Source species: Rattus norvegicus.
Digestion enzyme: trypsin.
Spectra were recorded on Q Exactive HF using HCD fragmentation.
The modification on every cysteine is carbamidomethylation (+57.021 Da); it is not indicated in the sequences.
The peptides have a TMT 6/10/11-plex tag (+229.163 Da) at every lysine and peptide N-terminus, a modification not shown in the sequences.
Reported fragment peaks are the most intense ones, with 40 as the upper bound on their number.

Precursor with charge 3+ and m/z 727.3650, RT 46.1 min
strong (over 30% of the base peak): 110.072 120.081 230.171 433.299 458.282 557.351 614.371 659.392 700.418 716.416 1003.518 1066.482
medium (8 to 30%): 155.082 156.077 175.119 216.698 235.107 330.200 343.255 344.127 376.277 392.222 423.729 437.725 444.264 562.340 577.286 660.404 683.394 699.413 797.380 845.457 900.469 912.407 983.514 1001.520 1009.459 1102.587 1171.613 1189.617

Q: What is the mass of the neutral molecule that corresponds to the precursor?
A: 2179.073 Da, the result of (m/z minus 1.00728) times 3.

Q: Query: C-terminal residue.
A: Arginine, written R.

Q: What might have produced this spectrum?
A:
#1 DVIPMDTLGPDGYSTVDR - firm

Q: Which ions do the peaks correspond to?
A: 175.119 (y1); 230.171 (whole tag); 344.127 (int PMD); 444.264 (b2); 557.351 (b3); 797.380 (y7); 900.469 (b6); 912.407 (y8); 983.514 (b7-H2O); 1001.520 (b7); 1009.459 (y9); 1066.482 (y10); 1171.613 (b9)